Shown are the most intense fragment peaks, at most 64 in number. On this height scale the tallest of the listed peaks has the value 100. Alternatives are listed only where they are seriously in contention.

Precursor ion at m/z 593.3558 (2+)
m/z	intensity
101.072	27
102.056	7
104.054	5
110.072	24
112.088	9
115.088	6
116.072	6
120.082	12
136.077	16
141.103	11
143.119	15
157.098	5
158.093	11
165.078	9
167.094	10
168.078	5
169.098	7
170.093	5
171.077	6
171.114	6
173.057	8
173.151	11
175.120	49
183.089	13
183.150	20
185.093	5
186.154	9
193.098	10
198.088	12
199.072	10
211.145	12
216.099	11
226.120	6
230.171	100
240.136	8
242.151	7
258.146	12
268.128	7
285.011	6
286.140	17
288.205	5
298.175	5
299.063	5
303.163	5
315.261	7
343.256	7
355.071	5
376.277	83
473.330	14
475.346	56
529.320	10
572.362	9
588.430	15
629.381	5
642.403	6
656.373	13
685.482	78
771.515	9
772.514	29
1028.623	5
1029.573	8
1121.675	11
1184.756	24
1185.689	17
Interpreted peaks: imm(Q) 101.072, b2 173.057, intact tag 230.171, a3 258.146, b3-H2O 268.128, b3 286.140, int SPI 298.175, y1 376.277, y2 475.346, y3 588.430, y4 685.482, y5 772.514
Best hit: DGLQSPIVK[TMT6plex], probability 99%
Modified residues: a TMT 6/10/11-plex tag on K9; Formula: C50[13C]4H93N12[15N]O16; Share of listed intensity explained: 45%; Cleavages seen: 7 of 8; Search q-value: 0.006; Source protein: Aspartate--tRNA(Asp/Asn) ligase (aspS, Q0KEG8); Organism: Cupriavidus necator; Precursor neutral mass: 1184.697 Da; Order not shown by the fragments: D1-G2

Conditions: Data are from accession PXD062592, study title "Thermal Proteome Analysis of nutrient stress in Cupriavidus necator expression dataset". Organism(s): Cupriavidus necator H16. Conditions of this sample: strain: H16; material: cells. Proteins were proteolysed with trypsin. The experiment used Q Exactive as its mass spectrometer. Note that fragments of known charge are reported as if singly charged.